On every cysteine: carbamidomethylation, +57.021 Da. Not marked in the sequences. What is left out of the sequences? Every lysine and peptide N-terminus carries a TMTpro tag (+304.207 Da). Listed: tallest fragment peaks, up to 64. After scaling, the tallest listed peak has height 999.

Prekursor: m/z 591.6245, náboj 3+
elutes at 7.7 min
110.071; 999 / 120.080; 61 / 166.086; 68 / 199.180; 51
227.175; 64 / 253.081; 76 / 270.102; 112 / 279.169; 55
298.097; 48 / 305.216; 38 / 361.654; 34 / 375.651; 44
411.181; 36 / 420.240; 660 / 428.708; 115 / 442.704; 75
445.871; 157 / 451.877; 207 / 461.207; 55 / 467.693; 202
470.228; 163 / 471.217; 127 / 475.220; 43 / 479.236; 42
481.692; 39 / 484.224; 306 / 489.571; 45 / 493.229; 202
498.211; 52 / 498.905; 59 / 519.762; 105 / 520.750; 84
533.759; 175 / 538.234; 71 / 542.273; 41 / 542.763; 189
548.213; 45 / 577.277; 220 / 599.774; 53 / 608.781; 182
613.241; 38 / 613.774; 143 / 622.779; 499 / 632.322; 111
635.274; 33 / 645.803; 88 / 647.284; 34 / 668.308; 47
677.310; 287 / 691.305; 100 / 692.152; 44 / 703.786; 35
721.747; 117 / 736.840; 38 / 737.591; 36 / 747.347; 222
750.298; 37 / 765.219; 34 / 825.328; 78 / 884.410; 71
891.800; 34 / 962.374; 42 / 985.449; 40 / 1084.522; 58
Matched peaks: 166.086 -> y1 +F, 279.169 -> y2 +L, 677.310 -> y11++, 451.877 -> y11+++, 420.240 -> b1 +D, 632.322 -> b3 +PD, 747.347 -> b4 +D, 884.410 -> b5 +H, 442.704 -> b5++, 985.449 -> b6 +T, 493.229 -> b6++, 1084.522 -> b7 +V, 542.763 -> b7++, 622.779 -> b8++ +C, 691.305 -> b9++ +H, 668.308 -> y11-H2O++, 484.224 -> b6-H2O++, 533.759 -> b7-H2O++, 613.774 -> b8-H2O++, 199.180 -> internal-LL-CO, 227.175 -> internal-LL, 270.102 -> internal-CH-CO, 298.097 -> internal-CH, 411.181 -> internal-CHL, 498.211 -> internal-HTVC, 110.071 -> imm H, 120.080 -> imm F, 305.216 -> whole tag
Proposed peptides:
1. DPDDHTVCHLLF - 99%
Mass error: -0.4 ppm
Explained intensity: 65%
Bond coverage: 10 of 11
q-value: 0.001
Protein match: NADH-cytochrome b5 reductase 3 (CYB5R3, P00387)
Protein's organism: Homo sapiens
Order taken from the database: P2-D3

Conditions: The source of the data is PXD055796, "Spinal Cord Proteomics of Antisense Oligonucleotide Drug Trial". Species sampled: Homo sapiens. Experimental condition: run type: fraction series; material: spinal cord tissue; extract: high-pH reversed-phase peptide fraction; fraction: 55. Cleavage enzyme: trypsin. Acquired on Orbitrap Astral with HCD.